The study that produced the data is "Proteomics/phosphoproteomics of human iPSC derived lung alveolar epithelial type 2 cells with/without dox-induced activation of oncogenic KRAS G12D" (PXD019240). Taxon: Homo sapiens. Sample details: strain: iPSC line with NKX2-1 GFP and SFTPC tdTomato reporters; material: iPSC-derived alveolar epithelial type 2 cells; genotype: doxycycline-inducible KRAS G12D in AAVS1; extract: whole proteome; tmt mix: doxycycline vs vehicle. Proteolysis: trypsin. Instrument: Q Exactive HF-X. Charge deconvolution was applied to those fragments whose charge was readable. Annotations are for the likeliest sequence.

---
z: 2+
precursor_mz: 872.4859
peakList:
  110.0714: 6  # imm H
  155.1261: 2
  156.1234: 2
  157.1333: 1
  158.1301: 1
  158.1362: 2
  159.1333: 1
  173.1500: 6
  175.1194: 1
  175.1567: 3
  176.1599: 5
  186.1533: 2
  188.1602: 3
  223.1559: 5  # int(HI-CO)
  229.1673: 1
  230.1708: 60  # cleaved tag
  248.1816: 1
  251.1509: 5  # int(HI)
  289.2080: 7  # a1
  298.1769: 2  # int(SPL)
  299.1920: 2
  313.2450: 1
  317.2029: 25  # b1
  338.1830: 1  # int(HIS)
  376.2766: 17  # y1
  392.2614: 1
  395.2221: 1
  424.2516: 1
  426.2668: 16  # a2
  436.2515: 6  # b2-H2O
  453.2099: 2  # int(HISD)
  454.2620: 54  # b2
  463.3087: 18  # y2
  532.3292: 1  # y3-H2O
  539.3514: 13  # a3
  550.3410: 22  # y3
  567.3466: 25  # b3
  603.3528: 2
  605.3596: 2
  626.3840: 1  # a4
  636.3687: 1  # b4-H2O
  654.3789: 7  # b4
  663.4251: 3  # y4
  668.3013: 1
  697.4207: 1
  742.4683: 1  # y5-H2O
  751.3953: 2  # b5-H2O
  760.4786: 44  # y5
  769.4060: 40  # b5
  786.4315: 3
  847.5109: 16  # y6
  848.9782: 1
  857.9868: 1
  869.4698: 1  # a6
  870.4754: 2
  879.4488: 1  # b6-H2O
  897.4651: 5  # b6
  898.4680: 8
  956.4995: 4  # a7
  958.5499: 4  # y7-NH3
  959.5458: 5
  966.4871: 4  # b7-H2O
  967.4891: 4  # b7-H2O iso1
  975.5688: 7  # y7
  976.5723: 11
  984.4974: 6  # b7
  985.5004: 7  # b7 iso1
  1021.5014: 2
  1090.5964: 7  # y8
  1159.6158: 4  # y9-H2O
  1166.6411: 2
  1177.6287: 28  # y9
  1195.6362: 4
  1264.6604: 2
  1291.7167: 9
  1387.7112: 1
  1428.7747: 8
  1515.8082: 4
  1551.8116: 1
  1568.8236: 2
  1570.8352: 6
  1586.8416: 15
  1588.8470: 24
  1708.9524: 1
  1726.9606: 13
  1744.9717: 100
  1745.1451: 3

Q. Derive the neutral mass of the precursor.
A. With 1.00728 as the proton mass, (m/z − 1.00728) × 2 = 1742.957 Da.

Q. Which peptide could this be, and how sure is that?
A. (+229.16)-SHISDQSPLSSK(+229.16) (99%)

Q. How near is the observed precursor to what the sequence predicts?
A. Calculated m/z 872.4857 implies an error of +0.2 ppm.

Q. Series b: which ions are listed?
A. b1, b2, b3, b4, b5, b6 and b7.